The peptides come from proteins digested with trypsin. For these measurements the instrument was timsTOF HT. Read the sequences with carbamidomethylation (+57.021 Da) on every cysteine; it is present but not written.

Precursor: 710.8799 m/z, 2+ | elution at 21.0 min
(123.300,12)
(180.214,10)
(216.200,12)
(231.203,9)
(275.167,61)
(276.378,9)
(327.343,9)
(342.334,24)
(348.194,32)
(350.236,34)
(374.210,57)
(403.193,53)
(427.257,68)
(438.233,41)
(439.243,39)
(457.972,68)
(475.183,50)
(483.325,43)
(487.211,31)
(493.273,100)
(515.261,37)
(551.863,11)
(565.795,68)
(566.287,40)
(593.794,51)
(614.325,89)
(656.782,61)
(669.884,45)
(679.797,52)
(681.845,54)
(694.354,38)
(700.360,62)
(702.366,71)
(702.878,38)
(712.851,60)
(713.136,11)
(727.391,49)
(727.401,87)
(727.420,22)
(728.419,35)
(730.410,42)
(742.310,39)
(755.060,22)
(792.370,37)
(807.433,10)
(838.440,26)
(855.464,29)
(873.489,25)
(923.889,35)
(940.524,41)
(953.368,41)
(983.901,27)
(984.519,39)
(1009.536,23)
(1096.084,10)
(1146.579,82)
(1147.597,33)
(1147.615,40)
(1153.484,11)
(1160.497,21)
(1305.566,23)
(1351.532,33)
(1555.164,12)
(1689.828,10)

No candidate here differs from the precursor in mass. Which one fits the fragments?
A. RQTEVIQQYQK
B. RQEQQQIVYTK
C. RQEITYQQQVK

The answer is RQTEVIQQYQK, option A. The number of matched b and y ions is 10 for A, 0 for B and 0 for C.

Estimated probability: 99%
Identified fragments: 275.167 -> y2 | 438.233 -> y3 | 515.261 -> b4 | 566.287 -> y4 | 614.325 -> b5 | 694.354 -> y5 | 702.366 -> precursor-NH3²⁺ | 727.401 -> b6 | 807.433 -> y6 | 838.440 -> b7-NH3 | 855.464 -> b7 | 1146.579 -> b9